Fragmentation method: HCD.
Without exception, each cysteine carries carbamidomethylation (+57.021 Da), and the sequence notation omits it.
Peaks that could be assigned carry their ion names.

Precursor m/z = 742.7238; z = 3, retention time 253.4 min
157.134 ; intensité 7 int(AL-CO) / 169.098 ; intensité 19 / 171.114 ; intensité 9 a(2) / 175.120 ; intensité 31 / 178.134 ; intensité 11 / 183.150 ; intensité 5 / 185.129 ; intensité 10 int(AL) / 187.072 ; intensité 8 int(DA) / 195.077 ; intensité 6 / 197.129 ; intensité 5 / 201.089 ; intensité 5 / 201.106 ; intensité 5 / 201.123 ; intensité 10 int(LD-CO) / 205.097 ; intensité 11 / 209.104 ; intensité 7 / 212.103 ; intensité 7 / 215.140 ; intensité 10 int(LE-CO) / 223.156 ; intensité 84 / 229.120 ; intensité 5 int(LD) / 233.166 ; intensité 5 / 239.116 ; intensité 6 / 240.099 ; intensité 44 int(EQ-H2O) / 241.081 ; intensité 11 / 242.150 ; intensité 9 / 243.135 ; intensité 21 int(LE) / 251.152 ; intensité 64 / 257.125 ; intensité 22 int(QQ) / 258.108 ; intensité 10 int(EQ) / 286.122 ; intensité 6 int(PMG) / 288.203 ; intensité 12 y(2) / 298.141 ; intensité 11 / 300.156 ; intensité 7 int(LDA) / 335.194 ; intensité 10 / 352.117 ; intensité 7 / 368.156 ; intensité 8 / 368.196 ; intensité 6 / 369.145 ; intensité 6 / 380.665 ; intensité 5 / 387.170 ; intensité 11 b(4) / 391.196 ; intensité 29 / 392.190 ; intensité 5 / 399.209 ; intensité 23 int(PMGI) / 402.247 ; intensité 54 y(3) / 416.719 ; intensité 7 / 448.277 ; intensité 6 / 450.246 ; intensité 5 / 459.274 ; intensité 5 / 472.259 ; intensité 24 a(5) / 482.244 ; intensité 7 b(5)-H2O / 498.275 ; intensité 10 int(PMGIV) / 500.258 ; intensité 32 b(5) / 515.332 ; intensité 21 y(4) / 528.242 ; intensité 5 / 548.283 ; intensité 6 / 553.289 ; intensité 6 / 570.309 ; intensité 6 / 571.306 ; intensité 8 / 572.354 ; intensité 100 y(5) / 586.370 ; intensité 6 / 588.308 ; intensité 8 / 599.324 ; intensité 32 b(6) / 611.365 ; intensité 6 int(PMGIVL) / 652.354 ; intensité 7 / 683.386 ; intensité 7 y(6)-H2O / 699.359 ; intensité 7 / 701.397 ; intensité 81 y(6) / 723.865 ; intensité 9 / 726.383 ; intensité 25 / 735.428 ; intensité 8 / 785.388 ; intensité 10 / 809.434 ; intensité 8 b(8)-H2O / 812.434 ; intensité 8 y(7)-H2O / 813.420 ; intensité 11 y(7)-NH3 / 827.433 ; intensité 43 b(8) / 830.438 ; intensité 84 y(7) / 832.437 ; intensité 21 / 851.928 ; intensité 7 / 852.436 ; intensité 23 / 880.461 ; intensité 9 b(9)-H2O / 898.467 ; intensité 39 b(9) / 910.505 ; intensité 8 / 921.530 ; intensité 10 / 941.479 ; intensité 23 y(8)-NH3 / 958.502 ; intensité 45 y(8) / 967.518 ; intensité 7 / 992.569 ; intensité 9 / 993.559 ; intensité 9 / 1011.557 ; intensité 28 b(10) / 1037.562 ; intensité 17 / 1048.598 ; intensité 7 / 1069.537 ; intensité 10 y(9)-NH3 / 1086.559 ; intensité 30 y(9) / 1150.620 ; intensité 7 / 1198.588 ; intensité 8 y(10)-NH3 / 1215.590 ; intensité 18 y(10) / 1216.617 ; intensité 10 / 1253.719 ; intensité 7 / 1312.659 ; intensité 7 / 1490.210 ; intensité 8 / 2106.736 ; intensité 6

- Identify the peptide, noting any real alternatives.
  TPMGIVLDALEQQEEGINRL [99%]

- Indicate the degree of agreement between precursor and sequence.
  The m/z should be 742.7193 in theory, so the error is +6.0 ppm.

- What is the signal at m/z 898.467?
  Ion b(9) is the peak at m/z 898.467: the first 9 residues (TPMGIVLDA), charge 1+.

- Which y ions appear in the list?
  y2, y3, y4, y5, y6, y7, y8, y9 and y10.

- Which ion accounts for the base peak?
  Ion: y(5). m/z: 572.354. Corresponds to the last 5 residues (GINRL), charge 1+.